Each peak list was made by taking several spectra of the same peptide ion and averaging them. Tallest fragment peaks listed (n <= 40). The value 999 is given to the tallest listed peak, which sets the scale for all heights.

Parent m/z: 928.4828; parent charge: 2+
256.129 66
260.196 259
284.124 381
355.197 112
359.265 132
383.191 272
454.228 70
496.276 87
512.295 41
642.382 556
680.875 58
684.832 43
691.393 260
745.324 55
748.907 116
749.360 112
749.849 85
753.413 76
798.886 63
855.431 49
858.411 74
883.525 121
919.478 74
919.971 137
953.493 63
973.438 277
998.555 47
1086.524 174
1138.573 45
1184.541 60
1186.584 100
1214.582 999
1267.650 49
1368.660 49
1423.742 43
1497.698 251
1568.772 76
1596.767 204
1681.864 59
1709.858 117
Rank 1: MIDDNRIDLQPGEVIK - almost certain
PTMs: none; Calculated mass: 1854.9509 Da; Source protein: Sulfate adenylyltransferase subunit 2 (cysD, P21156); Species: Escherichia coli
Annotated peaks: 260.196: y2+; 284.124: PGE internal; 359.265: y3+; 383.191: PGEV internal; 454.228: DLQP internal; 496.276: PGEVI internal; 642.382: y6+; 684.832: b12++; 691.393: y12++; 745.324: b6+; 748.907: y13++; 749.360: b13++; 749.849: b13++ iso1; 753.413: y7-NH3+; 798.886: b14++; 855.431: b15++; 858.411: b7+; 883.525: y8+; 919.478: prec-H2O++; 919.971: prec-NH3++; 973.438: b8+; 998.555: y9+; 1086.524: b9+; 1186.584: a10+; 1214.582: b10+; 1368.660: b12+; 1497.698: b13+; 1568.772: a14+; 1596.767: b14+; 1681.864: a15+; 1709.858: b15+

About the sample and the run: Sample origin: Escherichia coli. MS2 fragmentation method: HCD.